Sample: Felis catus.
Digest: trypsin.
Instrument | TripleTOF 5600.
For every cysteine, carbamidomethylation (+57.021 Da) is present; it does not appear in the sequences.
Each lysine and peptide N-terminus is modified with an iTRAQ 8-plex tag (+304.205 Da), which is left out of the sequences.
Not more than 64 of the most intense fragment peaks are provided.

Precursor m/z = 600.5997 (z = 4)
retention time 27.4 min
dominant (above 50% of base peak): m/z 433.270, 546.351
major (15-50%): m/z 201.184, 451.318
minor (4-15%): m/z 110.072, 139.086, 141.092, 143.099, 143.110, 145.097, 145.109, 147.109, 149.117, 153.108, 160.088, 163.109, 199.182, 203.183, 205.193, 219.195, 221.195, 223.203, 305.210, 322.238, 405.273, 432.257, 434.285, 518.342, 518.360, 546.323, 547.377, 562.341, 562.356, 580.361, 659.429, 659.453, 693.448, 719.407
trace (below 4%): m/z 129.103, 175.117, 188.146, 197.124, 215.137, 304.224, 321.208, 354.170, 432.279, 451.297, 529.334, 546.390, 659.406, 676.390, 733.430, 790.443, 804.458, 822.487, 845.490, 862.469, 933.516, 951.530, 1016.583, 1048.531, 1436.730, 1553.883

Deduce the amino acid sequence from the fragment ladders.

The precursor's neutral mass is 2398.370 Da, given m/z 600.5997 and charge 4+.

From the C-terminus, the y series, with water plus one proton (19.018) as its origin:
y1 451.318: +432.300 = K(+304.21)
y2 580.361: +129.043 = E
y3 693.448: +113.087 = L/I
y4 822.487: +129.039 = E
y5 951.530: +129.043 = E
From the final y ion to the full peptide (MH+): 1447.85 = a stretch of undetermined residues

With a proton (1.007) as the starting point, the b ladder from the N-terminus reads:
b1 433.270: +432.263 = Q with the terminal +304.21
b2 546.351: +113.081 = L/I
b3 659.429: +113.078 = L/I
b 845.490: +186.061 = a gap that may be W, or A + D, or E + G (this step gives no order)

Joining the ladders at b 845.490 and y 951.530: 603.36 = a stretch of undetermined residues

That gives QLL[gap 186.061][gap 603.36]EELEK; these steps do not settle the rest. Mass does not tell L from I, so L stands for either.

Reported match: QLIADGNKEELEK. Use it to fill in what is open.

AD accounts for the 186.061 gap (calc. 186.064).
GNK(itraq8) accounts for the 603.36 gap (calc. 603.365).
The whole peptide comes to 2398.384 Da, against 2398.370 measured.

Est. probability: 99%
Ion assignments: intact tag 305.21; a1 405.27; b1 433.27; y1-NH3 434.29; y1 451.32; a2 518.36; b2-NH3 529.33; b2 546.35; y2-H2O 562.36; y2 580.36; b3 659.43; internal NKE 676.39; y3 693.45; y4 822.49; b5 845.49; y10-NH3^2 862.47; y5-H2O 933.52; y5 951.53; b7 1016.58